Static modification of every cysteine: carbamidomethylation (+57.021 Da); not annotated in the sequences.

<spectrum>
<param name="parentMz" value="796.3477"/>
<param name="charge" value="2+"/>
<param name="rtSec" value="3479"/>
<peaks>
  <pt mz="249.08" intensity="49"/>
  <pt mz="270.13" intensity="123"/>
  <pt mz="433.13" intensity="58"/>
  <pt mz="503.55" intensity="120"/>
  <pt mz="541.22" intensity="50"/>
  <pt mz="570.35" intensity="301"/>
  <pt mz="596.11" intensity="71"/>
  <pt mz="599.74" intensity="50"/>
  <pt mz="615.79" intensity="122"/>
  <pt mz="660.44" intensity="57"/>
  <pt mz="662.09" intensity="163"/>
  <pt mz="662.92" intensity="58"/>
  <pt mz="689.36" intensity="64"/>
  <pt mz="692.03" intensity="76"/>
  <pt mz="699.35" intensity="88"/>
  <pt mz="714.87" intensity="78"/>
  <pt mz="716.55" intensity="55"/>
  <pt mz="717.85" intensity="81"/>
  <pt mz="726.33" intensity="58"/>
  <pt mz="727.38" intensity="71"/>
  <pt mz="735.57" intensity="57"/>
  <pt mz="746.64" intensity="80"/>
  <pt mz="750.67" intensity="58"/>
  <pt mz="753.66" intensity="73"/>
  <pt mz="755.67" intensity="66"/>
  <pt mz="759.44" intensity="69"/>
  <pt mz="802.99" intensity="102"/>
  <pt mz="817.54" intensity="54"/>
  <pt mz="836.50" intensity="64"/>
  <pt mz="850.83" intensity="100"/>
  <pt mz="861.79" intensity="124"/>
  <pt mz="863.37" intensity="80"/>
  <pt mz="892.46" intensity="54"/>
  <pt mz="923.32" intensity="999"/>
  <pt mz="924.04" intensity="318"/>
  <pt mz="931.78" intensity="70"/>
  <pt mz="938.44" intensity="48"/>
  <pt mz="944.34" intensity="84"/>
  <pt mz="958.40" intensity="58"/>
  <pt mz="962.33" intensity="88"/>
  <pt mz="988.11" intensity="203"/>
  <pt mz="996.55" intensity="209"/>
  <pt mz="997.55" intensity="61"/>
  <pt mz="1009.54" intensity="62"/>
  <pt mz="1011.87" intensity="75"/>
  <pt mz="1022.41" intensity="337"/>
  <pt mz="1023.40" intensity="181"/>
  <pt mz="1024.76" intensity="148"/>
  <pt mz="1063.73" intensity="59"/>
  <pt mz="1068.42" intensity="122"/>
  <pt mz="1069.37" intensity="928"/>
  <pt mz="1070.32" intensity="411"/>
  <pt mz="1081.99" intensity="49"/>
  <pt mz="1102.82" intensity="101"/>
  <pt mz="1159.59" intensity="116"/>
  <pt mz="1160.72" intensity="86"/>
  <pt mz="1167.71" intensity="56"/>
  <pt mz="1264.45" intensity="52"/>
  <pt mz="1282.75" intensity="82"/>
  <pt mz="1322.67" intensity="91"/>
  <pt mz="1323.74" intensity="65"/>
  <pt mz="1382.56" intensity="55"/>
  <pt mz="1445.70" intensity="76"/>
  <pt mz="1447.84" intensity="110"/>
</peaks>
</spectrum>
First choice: (fo)-IQYYCHEPYYK
Assignment confidence: 0.75
Runners-up: other (confidence 0.25)
Measured neutral mass: 1590.681 Da
Peak labels: 270.13 -> b2+ | 433.13 -> b3+ | 570.35 -> y4+ | 662.09 -> y9++ | 699.35 -> y5+ | 836.50 -> y6+ | 996.55 -> y7+ | 997.55 -> y7+ 13C | 1022.41 -> b7+ | 1023.40 -> b7+ 13C | 1159.59 -> y8+ | 1160.72 -> y8+ 13C | 1322.67 -> y9+ | 1323.74 -> y9+ 13C | 1445.70 -> b10+

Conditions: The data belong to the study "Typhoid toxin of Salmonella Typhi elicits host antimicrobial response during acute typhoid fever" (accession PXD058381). Taxon: Homo sapiens. Conditions of this sample: material: blood plasma, immunodepleted of 14 abundant proteins. The peptides result from digestion with trypsin. The measurements used LTQ Orbitrap Elite as the mass spectrometer and CID for fragmentation. Fragment m/z values are accurate only to about 0.5.